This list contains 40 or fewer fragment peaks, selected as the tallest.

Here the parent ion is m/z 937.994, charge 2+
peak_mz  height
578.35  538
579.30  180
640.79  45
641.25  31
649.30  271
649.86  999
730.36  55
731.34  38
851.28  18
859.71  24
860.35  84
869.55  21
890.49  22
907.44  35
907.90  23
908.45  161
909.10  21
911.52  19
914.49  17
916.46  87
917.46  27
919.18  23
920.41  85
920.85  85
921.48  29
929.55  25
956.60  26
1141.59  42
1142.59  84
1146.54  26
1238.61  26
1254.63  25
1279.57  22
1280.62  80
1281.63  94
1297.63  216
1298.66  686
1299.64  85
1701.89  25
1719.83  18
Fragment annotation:
  578.35 b3
  579.30 b3 iso1
  649.30 y12^2+
  730.36 y8
  869.55 y9-NH3
  1279.57 y12-H2O
  1280.62 y12-NH3
  1297.63 y12
Best hit: [TMTpro]-TGDPWQRPTGSGVGR
Estimated confidence: 60%
Precursor neutral mass: 1873.973 Da

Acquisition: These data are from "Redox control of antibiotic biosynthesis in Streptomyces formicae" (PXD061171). Sample species: Streptomyces formicae. Recorded for this sample: material: whole-cell biomass; medium: SFM agar; time: 5 days growth. Digestion was done with trypsin. These are CID spectra acquired on Orbitrap Eclipse. Expect fragment mass errors of up to 0.5 m/z.